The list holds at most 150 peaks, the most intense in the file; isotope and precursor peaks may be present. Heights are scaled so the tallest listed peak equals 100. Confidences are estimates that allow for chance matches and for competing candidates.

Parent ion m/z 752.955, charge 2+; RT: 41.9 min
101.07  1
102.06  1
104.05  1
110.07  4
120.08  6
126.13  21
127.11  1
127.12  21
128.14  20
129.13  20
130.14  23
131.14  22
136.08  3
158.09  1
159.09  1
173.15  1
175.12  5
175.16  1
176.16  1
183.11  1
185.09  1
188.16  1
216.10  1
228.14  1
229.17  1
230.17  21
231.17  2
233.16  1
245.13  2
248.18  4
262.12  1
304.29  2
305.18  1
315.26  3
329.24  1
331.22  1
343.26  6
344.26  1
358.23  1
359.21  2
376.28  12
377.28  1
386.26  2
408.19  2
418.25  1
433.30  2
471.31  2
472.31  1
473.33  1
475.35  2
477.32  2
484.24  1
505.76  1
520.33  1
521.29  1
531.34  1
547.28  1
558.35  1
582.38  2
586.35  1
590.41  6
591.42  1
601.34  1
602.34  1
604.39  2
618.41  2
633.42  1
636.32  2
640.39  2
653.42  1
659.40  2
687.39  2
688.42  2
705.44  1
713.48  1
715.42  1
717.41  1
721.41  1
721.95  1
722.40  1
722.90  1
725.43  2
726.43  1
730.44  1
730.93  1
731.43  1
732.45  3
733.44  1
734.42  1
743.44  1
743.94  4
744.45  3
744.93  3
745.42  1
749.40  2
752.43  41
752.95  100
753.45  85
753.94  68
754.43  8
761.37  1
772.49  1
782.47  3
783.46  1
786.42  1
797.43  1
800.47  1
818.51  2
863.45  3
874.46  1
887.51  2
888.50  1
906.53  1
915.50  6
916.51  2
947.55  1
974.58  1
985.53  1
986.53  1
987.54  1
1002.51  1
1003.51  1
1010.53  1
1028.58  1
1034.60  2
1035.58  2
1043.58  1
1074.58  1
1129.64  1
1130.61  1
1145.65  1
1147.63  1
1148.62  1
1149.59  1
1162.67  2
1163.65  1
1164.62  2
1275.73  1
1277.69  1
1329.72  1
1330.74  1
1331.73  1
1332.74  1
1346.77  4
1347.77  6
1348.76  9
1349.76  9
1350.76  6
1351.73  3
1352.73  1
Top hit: (tmt)-LQSELDLTK(tmt)
Conf.: 0.80
Measured neutral mass: 1503.895 Da
Identified fragments: {"376.28": "y1", "477.32": "y2", "590.41": "y3", "705.44": "y4", "818.51": "y5", "1034.60": "y7", "343.26": "b1", "471.31": "b2", "558.35": "b3", "687.39": "b4", "800.47": "b5", "915.50": "b6", "1028.58": "b7", "1129.64": "b8", "782.47": "b5-H2O", "315.26": "a1", "659.40": "a4", "887.51": "a6", "743.94": "p-H2O^2", "752.95": "p^2", "101.07": "immonium Q", "102.06": "immonium E", "230.17": "cleaved tag", "126.13": "reporter ion", "127.12": "reporter ion", "128.14": "reporter ion", "129.13": "reporter ion", "130.14": "reporter ion", "131.14": "reporter ion", "231.17": "cleaved tag+i", "344.26": "b1+i", "377.28": "y1+i", "591.42": "y3+i", "744.45": "p-H2O^2+i", "916.51": "b6+i"}

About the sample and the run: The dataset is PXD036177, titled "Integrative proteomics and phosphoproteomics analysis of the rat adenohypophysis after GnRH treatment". The sample was obtained from Rattus norvegicus. Sample conditions: material: adenohypophysis; multiplexed conditions: negative control and GnRH (gonadorelin) treated. The peptides come from proteins digested with trypsin. Mass spectrometer Q Exactive HF, fragmentation HCD.